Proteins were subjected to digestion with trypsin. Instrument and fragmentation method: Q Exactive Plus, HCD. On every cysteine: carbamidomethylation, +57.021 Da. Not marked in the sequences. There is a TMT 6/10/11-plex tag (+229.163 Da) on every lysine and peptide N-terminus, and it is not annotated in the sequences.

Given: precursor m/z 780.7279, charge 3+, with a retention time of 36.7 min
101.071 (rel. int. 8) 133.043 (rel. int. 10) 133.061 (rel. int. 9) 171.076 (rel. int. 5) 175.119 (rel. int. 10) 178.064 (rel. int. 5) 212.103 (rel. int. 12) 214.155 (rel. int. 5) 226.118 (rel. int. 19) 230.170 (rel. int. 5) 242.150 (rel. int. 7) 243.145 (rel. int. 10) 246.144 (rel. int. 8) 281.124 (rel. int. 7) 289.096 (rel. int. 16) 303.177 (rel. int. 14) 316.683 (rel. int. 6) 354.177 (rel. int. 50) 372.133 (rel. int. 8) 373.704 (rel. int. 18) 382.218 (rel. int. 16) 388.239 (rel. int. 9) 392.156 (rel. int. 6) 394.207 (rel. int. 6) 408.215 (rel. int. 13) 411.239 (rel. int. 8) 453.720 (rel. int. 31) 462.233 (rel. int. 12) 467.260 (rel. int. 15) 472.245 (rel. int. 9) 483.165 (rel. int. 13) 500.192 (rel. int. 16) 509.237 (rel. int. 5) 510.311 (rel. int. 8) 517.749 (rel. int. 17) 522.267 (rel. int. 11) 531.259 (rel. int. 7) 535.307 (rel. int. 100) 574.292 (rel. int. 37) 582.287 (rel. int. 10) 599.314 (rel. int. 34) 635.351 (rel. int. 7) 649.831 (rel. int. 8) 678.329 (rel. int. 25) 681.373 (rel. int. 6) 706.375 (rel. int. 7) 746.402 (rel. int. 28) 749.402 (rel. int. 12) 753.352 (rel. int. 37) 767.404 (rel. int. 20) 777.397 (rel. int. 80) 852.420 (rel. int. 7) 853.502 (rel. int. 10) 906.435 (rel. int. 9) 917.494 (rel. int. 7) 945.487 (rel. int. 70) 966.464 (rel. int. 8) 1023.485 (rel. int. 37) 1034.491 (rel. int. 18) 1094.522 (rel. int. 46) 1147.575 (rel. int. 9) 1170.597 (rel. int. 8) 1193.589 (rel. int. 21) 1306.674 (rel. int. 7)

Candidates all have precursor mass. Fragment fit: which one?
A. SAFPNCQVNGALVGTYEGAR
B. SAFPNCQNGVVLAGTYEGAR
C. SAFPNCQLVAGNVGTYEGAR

The answer is C. Matched b and y ions stand at 10 for A, 9 for B and 15 for C.

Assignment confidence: secure, 99%
Ion assignments: {"b3": 535.307, "y11": 1094.522, "y7": 753.352, "y10": 1023.485, "b5": 746.402, "y12": 1193.589, "b7": 1034.491, "int. PNCQ": 500.192, "y3": 303.177, "y1": 175.119, "imm. C(cam)": 133.043, "b2": 388.239, "b8": 1147.575, "b6": 906.435, "int. PNC": 372.133, "imm. Q": 101.071, "y9": 966.464, "y13": 1306.674, "y8": 852.420, "cleaved tag": 230.170}